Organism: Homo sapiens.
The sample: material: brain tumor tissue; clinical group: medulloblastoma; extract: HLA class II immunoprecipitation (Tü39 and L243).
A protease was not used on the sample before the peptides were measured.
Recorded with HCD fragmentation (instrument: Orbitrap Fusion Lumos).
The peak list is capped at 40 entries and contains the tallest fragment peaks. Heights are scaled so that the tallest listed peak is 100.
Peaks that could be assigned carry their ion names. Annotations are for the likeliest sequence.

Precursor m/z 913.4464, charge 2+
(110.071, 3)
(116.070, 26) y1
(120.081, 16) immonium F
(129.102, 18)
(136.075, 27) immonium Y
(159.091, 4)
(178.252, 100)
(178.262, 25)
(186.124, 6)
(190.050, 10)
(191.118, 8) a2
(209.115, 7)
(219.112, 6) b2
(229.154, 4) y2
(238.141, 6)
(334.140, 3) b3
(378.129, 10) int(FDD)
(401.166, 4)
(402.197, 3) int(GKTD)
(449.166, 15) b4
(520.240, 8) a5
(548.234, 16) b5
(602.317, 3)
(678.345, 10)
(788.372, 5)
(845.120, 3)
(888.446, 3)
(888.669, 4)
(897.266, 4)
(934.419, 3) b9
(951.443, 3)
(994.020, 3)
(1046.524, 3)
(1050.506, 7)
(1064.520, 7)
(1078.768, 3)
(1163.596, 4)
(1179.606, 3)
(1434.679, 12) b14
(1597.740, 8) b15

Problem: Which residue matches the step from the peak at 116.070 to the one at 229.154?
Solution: Gap of 113.084 observed, consistent with residue mass 113.084 for leucine or isoleucine (L/I).

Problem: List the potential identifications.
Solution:
1) AFDDVVGETVGKTDYIP [99%]

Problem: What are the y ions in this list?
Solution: y1 and y2.

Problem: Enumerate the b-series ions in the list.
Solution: b2, b3, b4, b5, b9, b14 and b15.

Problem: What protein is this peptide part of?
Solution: Microtubule-associated protein 4 (MAP4, P27816), residues 33 to 49.

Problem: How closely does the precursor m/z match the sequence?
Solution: The theoretical value, m/z 913.4464, yields a relative error of 0.0 ppm.